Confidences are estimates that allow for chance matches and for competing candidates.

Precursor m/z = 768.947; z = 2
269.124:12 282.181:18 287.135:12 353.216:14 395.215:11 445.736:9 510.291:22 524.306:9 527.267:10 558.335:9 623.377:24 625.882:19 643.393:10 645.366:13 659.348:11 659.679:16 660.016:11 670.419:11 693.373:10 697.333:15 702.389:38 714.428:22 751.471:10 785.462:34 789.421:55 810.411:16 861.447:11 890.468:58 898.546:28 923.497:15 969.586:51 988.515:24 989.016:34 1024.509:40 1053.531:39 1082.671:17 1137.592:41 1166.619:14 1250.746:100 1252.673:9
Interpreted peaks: y6 (643.393); y7 (714.428); y8 (785.462); y9 (898.546); y10 (969.586); y11 (1082.671); y13 (1250.746); y13(2+) (625.882); b3 (287.135); b3-H2O (269.124); int. PAI (282.181); int. APAI (353.216)
Proposed peptide: NTAPAIALAAVQVAAR (90%)
PTMs: none
Theoretical neutral mass: 1535.8784 Da
Bond coverage: 7 of 15
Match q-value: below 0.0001
Protein: mannose-1-phosphate guanylyltransferase (MXAN_6501, Q1CY99)
Neutral mass: 1535.879 Da
Residues the ladder does not order: N1-A3, P4-A5, V11-R16
Further peaks fit a co-eluting peptide: DVLPDHLAYILYTSGSTGRPK (3+), giving y5 (558.335); y6 (645.366); y7 (702.389); y8 (789.421); b8 (861.447); y9 (890.468); b9 (1024.509); y10 (1053.531); b10 (1137.592); y11 (1166.619)

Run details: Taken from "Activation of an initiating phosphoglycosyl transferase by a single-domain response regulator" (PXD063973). The biological material was derived from Myxococcus xanthus DK 1622. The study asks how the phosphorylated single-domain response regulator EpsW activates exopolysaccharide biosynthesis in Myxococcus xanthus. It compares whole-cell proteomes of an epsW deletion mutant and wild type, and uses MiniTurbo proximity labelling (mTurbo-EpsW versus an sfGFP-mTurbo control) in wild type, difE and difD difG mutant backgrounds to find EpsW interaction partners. The sample: strain: DK1622 background; material: cells. Protease used: trypsin. The fragmentation method was HCD, and the measurements were made on Orbitrap Exploris 480.